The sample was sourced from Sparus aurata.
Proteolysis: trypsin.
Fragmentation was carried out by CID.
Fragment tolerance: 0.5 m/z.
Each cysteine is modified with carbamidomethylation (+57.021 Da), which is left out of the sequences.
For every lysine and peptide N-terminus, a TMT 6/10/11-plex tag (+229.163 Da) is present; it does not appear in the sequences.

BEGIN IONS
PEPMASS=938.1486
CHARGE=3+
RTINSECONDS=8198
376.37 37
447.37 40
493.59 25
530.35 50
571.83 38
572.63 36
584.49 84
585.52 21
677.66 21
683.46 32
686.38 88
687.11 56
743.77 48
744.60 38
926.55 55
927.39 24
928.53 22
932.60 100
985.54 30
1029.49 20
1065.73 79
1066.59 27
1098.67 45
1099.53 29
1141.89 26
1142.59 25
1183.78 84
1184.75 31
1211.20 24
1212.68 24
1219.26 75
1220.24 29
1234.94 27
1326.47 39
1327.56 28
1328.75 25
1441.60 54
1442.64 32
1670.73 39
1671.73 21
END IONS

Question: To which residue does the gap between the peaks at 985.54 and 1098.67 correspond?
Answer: The observed gap, 113.13, agrees with the residue mass of leucine or isoleucine (L/I), 113.08.

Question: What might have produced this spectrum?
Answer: DGQPLNMILDDGGDLTNMVHAK (firm, 99%)

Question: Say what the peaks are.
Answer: y1 = 376.37 | y2 = 447.37 | b7^2+ = 493.59 | b3 = 530.35 | y8^2+ = 571.83 | y3 = 584.49 | y3 M+1 = 585.52 | y11-18^2+ = 677.66 | y4 = 683.46 | y11^2+ = 686.38 | y12^2+ = 743.77 | y6 = 928.53 | b7 = 985.54 | y7 = 1029.49 | b18^2+ = 1065.73 | b8 = 1098.67 | b8 M+1 = 1099.53 | y19^2+ = 1141.89 | b20^2+ = 1183.78 | b21^2+ = 1219.26 | y21^2+ = 1234.94 | b14 = 1670.73 | b14 M+1 = 1671.73

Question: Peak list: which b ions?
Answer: b3, b7, b8, b14, b18, b20 and b21.

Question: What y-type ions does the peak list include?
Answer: y1, y2, y3, y4, y6, y7, y8, y11, y12, y19 and y21.

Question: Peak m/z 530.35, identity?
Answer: Peak at m/z 530.35, assigned b3: the first 3 residues (DGQ), charge 1+.

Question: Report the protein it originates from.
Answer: adenosylhomocysteinase (AHCY, A0A671US62), residues 141 to 162.